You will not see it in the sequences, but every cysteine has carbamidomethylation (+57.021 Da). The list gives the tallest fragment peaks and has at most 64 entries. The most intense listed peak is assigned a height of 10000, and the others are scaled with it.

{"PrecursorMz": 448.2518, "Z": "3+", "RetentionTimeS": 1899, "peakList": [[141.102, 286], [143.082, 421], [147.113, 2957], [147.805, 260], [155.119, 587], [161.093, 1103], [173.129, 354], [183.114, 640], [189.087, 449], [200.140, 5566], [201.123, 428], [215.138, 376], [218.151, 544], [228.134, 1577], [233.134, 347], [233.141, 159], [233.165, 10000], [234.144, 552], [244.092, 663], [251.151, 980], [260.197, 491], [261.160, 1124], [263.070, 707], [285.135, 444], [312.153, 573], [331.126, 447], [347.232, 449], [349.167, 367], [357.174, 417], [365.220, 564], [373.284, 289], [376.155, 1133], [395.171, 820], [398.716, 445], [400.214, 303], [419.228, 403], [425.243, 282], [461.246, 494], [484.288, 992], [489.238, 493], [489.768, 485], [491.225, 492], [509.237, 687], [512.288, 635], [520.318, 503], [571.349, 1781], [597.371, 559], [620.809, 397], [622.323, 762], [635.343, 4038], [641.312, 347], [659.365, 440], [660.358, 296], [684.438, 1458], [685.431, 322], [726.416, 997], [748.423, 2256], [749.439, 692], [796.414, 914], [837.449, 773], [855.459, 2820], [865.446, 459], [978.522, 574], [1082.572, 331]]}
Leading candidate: FINIEEIHLSK
Chance of being right: 0.99
Calculated monoisotopic mass: 1341.7293 Da; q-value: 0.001; Peptide ends: one end was not made by the enzyme; Residues whose order the peaks leave open: F1-I2, N3-I4
Peaks accounted for: y1 (147.113); y2 (234.144); y3 (347.232); y4 (484.288); y5 (597.371); y6 (726.416); y7 (855.459); b2 (261.160); y7-H2O (837.449); y7-H2O^2 (419.228); a2 (233.165); EEIH internal (509.237)

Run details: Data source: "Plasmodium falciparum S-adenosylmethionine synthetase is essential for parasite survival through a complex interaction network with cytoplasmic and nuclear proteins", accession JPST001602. Experimental condition: organism: Plasmodium falciparum; strain: NF54; extract: streptavidin pull-down of biotinylated proteins; method: nanoLC-MS/MS Orbitrap Exploris 480 DDA positive mode. Protein cleavage by trypsin. Fragmentation method: HCD.